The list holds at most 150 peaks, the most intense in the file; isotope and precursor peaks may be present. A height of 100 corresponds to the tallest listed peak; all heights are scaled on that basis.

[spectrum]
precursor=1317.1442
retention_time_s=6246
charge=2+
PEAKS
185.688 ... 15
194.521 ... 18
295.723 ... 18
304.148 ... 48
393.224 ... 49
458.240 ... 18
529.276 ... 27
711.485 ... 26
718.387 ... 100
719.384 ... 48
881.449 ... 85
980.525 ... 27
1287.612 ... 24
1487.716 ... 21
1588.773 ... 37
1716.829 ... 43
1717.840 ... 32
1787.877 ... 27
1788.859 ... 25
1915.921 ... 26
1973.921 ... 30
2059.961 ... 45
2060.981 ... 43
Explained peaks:
393.22	y3
718.39	y6
719.38	y6 isotope
881.45	y7
980.53	y8
1287.61	y10
1487.72	y12
1588.77	y13
1716.83	y15
1717.84	y15 isotope
1787.88	y16
1915.92	b20
2059.96	y20
2060.98	y20 isotope
Call: FAGNLASGGAAGATSLC(+57.02)FVYPLDFAR [0.90]
Formula: C119H177N31O35S
Calculated monoisotopic mass: 2632.2744 Da
Intensity explained: 73%
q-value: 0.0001

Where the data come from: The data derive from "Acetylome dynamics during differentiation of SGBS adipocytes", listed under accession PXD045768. Origin (species): Homo sapiens. Recorded for this sample: strain: SGBS; material: differentiating adipocytes (cells); treatment: adipogenic differentiation; extract: acetyl-lysine immunoaffinity enriched peptides. Proteolysis was carried out with trypsin. MS instrument: Q Exactive HF.